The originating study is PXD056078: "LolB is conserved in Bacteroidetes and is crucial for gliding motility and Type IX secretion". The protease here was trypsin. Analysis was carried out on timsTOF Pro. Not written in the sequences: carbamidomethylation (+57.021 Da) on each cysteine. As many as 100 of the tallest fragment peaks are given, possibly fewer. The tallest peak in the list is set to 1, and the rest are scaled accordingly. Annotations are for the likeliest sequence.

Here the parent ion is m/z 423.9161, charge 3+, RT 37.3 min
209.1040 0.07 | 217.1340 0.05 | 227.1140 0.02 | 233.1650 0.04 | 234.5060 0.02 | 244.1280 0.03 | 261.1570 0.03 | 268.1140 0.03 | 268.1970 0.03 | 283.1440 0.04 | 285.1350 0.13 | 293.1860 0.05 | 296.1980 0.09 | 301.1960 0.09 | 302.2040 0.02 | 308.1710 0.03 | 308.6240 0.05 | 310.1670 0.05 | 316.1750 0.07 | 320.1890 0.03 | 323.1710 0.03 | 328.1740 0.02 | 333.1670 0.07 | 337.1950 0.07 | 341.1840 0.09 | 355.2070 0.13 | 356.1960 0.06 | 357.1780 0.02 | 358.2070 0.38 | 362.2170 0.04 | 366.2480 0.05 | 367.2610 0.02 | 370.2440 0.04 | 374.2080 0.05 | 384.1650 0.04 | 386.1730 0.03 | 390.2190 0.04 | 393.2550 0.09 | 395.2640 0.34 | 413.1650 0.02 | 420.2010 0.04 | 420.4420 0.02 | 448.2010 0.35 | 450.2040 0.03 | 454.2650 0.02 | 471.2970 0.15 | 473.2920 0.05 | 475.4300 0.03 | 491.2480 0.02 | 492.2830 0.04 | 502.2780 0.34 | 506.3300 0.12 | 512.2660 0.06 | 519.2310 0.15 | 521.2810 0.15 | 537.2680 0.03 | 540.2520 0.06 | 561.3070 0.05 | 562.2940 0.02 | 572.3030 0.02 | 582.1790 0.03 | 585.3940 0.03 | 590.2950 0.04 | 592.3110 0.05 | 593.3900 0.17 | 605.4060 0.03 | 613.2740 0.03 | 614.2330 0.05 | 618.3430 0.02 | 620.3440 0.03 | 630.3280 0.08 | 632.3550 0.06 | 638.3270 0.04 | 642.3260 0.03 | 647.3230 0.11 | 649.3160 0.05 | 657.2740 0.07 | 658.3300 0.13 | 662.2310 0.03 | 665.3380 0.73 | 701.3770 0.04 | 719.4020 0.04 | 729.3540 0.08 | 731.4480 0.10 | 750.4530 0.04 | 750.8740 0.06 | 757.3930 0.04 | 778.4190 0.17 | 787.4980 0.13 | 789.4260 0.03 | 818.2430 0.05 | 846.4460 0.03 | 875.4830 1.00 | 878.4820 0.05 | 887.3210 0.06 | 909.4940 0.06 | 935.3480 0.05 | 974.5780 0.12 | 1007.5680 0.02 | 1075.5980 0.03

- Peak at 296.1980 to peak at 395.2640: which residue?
  Delta = 99.0660; match: valine (V) (residue mass 99.0684).

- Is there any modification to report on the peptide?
  No.

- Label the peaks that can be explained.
  y3 +HAK 355.2070; y4 +F 502.2780; y5 +Y 665.3380; y6 +I 778.4190; y7 +P 875.4830; b3 +VPV 296.1980; b4 +V 395.2640; b6 +PI 605.4060; y3-H2O 337.1950; b7-H2O 750.4530; a3 268.1970; PIY internal 374.2080; YFH internal 448.2010; PVVPI internal 506.3300; YFHA internal 519.2310; PIYFH internal 658.3300

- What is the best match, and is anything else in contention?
  VPVVPIYFHAK - 0.99

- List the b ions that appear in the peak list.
  b3, b4 and b6.